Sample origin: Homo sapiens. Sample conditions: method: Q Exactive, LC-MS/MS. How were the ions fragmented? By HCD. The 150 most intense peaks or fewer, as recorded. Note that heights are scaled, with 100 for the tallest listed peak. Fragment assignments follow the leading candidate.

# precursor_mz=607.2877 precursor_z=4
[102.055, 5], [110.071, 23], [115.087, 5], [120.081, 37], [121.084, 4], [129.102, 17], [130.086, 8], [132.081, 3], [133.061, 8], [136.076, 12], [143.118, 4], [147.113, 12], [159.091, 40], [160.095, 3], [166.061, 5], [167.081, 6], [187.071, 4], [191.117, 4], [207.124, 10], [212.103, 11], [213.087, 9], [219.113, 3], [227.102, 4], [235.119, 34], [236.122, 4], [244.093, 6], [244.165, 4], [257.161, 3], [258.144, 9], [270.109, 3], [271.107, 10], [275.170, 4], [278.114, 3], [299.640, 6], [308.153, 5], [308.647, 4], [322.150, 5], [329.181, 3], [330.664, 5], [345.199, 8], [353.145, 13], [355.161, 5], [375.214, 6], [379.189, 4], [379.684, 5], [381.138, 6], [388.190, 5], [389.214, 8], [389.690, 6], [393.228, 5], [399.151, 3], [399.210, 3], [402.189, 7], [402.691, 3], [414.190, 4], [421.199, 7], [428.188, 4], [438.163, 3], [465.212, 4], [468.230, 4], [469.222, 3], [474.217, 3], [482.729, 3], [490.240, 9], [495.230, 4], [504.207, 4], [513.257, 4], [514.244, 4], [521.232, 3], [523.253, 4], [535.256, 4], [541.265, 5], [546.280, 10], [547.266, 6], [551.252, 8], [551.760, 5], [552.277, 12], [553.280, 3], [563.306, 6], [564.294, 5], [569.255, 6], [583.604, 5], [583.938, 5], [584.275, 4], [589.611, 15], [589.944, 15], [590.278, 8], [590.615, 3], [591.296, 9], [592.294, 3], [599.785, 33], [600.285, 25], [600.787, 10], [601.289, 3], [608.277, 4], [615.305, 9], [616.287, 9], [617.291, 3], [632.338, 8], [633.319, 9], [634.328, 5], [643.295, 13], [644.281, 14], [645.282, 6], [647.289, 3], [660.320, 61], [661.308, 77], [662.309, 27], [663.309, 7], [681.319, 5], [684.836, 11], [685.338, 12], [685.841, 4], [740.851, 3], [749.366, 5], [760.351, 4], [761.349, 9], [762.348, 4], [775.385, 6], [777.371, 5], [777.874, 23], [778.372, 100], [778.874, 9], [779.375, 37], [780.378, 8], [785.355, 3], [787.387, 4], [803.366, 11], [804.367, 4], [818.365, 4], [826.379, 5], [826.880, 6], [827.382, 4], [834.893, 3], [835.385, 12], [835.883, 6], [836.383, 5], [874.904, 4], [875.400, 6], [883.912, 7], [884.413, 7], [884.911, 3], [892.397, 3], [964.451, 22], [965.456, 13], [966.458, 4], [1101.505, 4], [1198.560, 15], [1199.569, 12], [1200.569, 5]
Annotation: 102.055 immonium E | 110.071 immonium H | 120.081 immonium F | 121.084 immonium F isotope | 129.102 y1-H2O+ | 130.086 y1-NH3+ | 136.076 immonium Y | 147.113 y1+ | 159.091 immonium W | 160.095 immonium W isotope | 187.071 GE internal | 191.117 a2+ | 207.124 PH-CO internal | 212.103 NP internal | 213.087 PN(deam) internal | 219.113 b2+ | 227.102 PE internal | 235.119 PH internal | 236.122 PH internal isotope | 244.093 GEG internal | 257.161 y2-H2O+ | 258.144 y2-NH3+ | 270.109 PN(deam)G internal | 275.170 y2+ | 278.114 YN internal | 322.150 b6-NH3++ | 330.664 b6++ | 375.214 b3+ | 379.189 b7++ | 389.214 y3+ | 389.690 y6++ | 399.151 PN(deam)GE internal | 399.210 ARNG internal | 421.199 PHW internal | 428.188 b8-NH3++ | 465.212 b9++ | 474.217 y7-NH3++ | 482.729 y7++ | 504.207 PEYN internal | 535.256 y4-NH3+ | 546.280 b5+ | 551.252 y8++ | 552.277 y4+ | 553.280 y4+ isotope | 569.255 PN(deam)GEGL internal | 589.611 y15+++ | 589.944 y15+++ isotope | 590.278 y15+++ 2nd isotope | 590.615 y15+++ 3rd isotope | 599.785 y9++ | 600.285 y9++ isotope | 600.787 y9++ 2nd isotope | 601.289 y9++ 3rd isotope | 643.295 b6-NH3+ | 647.289 PHWPE internal | 660.320 b6+ | 681.319 y5+ | 684.836 y11++ | 685.338 y11++ isotope | 685.841 y11++ 2nd isotope | 740.851 y12-NH3++ | 749.366 y12++ | 760.351 y20+++ | 761.349 y6-NH3+ | 762.348 y6-NH3+ isotope | 777.874 y13++ | 778.372 y6+ | 779.375 y6+ isotope | 780.378 y6+ 2nd isotope | 826.379 y14-H2O++ | 826.880 y14-NH3++ | 827.382 y14-NH3++ isotope | 835.385 y14++ | 835.883 y14++ isotope | 836.383 y14++ 2nd isotope | 874.904 y15-H2O++ | 875.400 y15-NH3++ | 883.912 y15++ | 884.413 y15++ isotope | 884.911 y15++ 2nd isotope | 964.451 y7+ | 965.456 y7+ isotope | 966.458 y7+ 2nd isotope | 1101.505 y8+ | 1198.560 y9+ | 1199.569 y9+ isotope | 1200.569 y9+ 2nd isotope
Leading candidate: FARNGNPN(deam)GEGLPHWPEYNQK
Match confidence: 0.95
Mods: deamidation on N8
Formula: C108H152N32O33
Calculated mass: 2425.1200 Da
Precursor mass error: +0.7 ppm
Bonds covered: 18 of 20
Source protein: Liver carboxylesterase 1 (CES1, P23141)
Residues: 503-523
Protein's organism: Homo sapiens